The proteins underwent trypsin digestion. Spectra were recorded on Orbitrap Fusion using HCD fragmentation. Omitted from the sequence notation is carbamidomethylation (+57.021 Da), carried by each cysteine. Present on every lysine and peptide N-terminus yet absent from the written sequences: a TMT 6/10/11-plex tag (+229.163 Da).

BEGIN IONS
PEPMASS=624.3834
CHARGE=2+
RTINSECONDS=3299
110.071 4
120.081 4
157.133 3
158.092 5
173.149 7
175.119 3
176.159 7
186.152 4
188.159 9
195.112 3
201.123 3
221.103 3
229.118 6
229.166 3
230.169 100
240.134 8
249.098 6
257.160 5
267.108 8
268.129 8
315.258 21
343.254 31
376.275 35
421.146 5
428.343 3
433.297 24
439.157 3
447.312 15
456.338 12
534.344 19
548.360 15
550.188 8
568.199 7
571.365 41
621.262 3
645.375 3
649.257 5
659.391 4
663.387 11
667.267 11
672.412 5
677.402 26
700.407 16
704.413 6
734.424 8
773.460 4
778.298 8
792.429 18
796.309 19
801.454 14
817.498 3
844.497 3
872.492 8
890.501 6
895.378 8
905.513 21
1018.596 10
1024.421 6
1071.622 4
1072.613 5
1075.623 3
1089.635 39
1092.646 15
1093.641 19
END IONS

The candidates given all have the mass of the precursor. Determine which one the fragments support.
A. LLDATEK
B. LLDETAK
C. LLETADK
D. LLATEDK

Option B, LLDETAK. Matching b and y ions: 8 for A, 12 for B, 7 for C and 6 for D.

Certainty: secure
Annotated peaks: 230.169 [tag ion]; 315.258 [a1]; 343.254 [b1]; 376.275 [y1]; 428.343 [a2]; 447.312 [y2]; 456.338 [b2]; 548.360 [y3]; 571.365 [b3]; 659.391 [y4-H2O]; 672.412 [a4]; 677.402 [y4]; 700.407 [b4]; 773.460 [a5]; 792.429 [y5]; 801.454 [b5]; 844.497 [a6]; 872.492 [b6]; 905.513 [y6]